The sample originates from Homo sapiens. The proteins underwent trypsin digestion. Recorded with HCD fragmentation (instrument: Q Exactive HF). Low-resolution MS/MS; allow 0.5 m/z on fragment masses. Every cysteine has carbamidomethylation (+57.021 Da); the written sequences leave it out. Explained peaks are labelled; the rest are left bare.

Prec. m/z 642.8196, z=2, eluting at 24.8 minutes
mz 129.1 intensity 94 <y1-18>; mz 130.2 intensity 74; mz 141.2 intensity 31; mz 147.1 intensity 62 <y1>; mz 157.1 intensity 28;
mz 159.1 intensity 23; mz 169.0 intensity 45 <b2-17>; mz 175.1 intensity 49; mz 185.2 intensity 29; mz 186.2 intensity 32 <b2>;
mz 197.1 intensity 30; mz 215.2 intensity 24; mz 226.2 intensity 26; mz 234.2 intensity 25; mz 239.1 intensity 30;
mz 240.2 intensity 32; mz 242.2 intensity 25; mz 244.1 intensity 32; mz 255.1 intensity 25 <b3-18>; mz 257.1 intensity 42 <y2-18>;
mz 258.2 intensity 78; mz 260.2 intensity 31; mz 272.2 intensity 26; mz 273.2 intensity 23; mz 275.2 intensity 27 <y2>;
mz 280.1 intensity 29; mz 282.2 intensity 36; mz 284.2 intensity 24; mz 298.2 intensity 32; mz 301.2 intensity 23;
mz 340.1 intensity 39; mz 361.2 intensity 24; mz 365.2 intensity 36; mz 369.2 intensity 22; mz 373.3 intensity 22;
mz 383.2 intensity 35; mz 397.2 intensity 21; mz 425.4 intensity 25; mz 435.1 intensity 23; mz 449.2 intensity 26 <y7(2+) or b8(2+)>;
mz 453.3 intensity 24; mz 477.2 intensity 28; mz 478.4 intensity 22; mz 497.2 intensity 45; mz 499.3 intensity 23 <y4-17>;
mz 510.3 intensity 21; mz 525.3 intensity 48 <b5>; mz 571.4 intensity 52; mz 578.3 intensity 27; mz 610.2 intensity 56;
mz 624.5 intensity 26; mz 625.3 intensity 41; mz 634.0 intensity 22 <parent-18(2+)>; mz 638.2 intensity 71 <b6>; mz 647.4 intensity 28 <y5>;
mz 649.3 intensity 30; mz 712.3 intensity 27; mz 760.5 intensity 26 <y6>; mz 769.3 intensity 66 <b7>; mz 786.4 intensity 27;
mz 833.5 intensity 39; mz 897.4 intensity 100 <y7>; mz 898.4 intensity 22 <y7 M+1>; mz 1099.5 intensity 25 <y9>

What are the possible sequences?
ANSDHLMQIQK
Estimated confidence: 99%

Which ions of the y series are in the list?
y1, y2, y5, y6, y7 and y9.

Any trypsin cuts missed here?
No missed sites.